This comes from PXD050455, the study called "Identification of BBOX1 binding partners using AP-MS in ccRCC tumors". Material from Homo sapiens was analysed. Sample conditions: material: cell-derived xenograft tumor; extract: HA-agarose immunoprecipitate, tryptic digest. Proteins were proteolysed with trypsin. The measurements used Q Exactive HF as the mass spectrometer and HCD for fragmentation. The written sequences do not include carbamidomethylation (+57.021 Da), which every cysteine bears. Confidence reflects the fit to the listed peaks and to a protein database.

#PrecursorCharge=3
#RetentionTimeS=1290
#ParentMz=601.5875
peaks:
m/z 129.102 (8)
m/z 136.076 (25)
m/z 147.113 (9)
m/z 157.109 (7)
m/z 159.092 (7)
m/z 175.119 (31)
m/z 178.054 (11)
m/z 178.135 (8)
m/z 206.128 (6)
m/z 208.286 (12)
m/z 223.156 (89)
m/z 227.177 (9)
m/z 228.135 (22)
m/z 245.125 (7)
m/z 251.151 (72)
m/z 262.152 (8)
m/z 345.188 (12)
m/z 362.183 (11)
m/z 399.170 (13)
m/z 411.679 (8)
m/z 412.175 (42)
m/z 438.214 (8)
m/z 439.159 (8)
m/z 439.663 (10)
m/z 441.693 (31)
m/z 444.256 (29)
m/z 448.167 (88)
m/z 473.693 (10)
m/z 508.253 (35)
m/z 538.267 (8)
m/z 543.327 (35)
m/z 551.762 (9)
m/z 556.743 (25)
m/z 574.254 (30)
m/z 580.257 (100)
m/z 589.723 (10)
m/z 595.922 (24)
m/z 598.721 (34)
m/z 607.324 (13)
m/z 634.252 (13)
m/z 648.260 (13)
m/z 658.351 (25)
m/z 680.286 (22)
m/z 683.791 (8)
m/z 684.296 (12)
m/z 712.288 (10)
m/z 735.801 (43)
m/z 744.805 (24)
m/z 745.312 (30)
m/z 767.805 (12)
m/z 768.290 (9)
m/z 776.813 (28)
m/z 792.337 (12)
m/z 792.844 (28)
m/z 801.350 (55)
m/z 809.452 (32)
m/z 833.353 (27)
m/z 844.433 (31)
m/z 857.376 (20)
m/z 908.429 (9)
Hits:
#1 HLEGAYADWDVVM[Oxidation]SR and a calcium ion in place of two protons (+37.947 Da), position not fixed by the fragments: 90%
Fragment ions: 175.119 = y1, 262.152 = y2, 607.324 = y5, 908.429 = y7, 712.288 = y12 2+, 776.813 = y13 2+, 833.353 = y14 2+, 251.151 = b2, 508.253 = b5, 448.167 = b8 2+, 598.721 = b10 2+, 648.260 = b11 2+, 157.109 = y1-H2O, 245.125 = y2-NH3, 345.188 = y3-CH4SO, 444.256 = y4-CH4SO, 543.327 = y5-CH4SO, 658.351 = y6-CH4SO, 844.433 = y7-CH4SO, 680.286 = y12-CH4SO 2+, 744.805 = y13-CH4SO 2+, 767.805 = y13-H2O 2+, 768.290 = y13-NH3 2+, 801.350 = y14-CH4SO 2+, 362.183 = b3-H2O, 439.159 = b8-H2O 2+, 589.723 = b10-H2O 2+, 223.156 = a2, 580.257 = p-CH4SO 3+, 136.076 = imm Y, 159.092 = imm W, 745.312 = y13-CH4SO 2+ iso1